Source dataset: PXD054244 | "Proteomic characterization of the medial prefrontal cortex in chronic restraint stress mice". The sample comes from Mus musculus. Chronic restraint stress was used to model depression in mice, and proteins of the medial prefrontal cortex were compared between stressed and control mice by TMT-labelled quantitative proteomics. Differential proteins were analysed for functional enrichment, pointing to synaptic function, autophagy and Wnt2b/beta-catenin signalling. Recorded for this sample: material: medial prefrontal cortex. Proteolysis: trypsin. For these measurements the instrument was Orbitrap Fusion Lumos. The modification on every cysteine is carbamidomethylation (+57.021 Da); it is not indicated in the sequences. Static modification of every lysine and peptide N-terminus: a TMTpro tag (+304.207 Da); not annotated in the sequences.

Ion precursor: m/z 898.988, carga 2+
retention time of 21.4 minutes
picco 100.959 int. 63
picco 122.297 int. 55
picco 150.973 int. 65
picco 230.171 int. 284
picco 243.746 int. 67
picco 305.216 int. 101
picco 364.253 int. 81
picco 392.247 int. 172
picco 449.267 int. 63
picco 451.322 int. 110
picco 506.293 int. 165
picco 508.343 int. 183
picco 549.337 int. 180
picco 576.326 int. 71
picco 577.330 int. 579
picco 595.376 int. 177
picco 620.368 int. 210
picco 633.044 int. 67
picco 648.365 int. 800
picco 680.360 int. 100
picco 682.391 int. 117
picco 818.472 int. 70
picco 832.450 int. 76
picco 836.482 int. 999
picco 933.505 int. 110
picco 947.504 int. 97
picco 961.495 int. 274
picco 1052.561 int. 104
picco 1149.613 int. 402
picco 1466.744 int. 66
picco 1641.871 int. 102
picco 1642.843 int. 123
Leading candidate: SGGAAPSEPGSSGK
Confidence: 99%
Could also be: none
PTMs: only the fixed ones
Molecular formula: C63[13C]14H127N17[15N]4O27
Calculated mass: 1795.9561 Da
Cleavages seen: 11 of 13
Protein: Synaptotagmin-7 (Syt7, A0A498WGM0)
Residues: 157-170
Fragment ions: y6 836.482, b5 648.365, b4 577.330, y9 1149.613, b8 961.495, a5 620.368, y2 508.343, a4 549.337, y3 595.376, b1 392.247, b3 506.293, y1 451.322, a8 933.505, y8 1052.561, tag ion 305.216, a1 364.253, b7 832.450, y6-H2O 818.472, b2 449.267